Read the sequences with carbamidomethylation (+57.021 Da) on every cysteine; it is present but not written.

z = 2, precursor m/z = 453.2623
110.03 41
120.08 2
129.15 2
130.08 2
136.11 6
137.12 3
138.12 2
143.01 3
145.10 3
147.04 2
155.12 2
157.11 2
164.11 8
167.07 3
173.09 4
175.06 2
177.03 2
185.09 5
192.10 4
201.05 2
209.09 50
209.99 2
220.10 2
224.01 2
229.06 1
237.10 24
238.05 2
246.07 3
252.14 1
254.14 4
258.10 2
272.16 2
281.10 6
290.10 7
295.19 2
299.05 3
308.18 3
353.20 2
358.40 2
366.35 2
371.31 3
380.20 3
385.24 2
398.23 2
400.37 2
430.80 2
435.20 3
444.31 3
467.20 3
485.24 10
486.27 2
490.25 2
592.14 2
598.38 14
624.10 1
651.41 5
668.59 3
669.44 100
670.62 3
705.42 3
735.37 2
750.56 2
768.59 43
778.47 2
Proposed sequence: HVALSVGGR(+10)
Probability: 99%
Other candidates: nothing close
Mods: a heavy SILAC label on R9
Calculated monoisotopic mass: 904.5118 Da
Intensity explained: 66%
Protein: NudC domain-containing protein 2 (NUDCD2, Q8WVJ2)
Taxon: Homo sapiens
Precursor neutral mass: 904.510 Da
Annotated peaks:
167.07,y1-H2O
185.09,y1
209.09,a2
237.10,b2
281.10,y3-H2O
290.10,b3-H2O
299.05,y3
308.18,b3
380.20,y4-H2O
398.23,y4
444.31,precursor-H2O++
467.20,y5-H2O
485.24,y5
486.27,y5 13C
598.38,y6
651.41,y7-H2O
669.44,y7
670.62,y7 13C
768.59,y8

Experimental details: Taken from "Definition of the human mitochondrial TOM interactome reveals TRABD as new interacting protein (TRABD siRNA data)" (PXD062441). The sample originates from Homo sapiens. Cleavage enzyme: trypsin. Peptides were fragmented with HCD and the spectra were recorded on Orbitrap Ascend. Fragment masses are of low resolution, good to about 0.5 m/z.